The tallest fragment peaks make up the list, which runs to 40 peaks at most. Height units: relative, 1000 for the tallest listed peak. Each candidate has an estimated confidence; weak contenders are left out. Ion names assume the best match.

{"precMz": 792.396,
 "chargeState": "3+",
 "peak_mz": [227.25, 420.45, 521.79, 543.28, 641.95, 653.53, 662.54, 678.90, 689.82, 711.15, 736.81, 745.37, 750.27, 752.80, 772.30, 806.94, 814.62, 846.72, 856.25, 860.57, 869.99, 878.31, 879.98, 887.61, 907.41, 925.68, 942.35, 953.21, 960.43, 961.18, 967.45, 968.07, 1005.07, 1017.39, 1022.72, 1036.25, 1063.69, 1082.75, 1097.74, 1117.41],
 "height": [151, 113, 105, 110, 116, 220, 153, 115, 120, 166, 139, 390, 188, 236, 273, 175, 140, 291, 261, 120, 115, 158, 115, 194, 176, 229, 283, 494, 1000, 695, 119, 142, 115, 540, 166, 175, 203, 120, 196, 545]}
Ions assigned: y5-18 or y15^3 = 543.28, y20^3 = 745.37, y14^2 = 750.27, b15^2 = 806.94, y15^2 = 814.62, y16-18^2 = 869.99, y17^2 = 960.43, y18^2 = 1017.39, y20^2 = 1117.41
Suggested sequence: AAAEIYEEFLAAFEGSDGNK(+8.01)VK(+8.01)
Certainty: 0.60
Precursor neutral mass: 2374.166 Da

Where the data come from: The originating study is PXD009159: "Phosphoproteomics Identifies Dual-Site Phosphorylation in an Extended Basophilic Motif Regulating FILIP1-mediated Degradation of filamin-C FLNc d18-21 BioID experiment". The biological source of the sample is Mus musculus. The sample: strain: C2; material: myotubes; treatment: electrical pulse stimulation 4 h; time: differentiation day 4; extract: streptavidin pull-down of biotinylated proteins; mixed conditions: BirA* control, BirA*-FLNc d18-21 with biotin, BirA*-FLNc d18-21 without biotin. Enzyme used for proteolysis: trypsin. Instrument of acquisition: LTQ Orbitrap Elite. Fragment masses are of low resolution, good to about 0.5 m/z.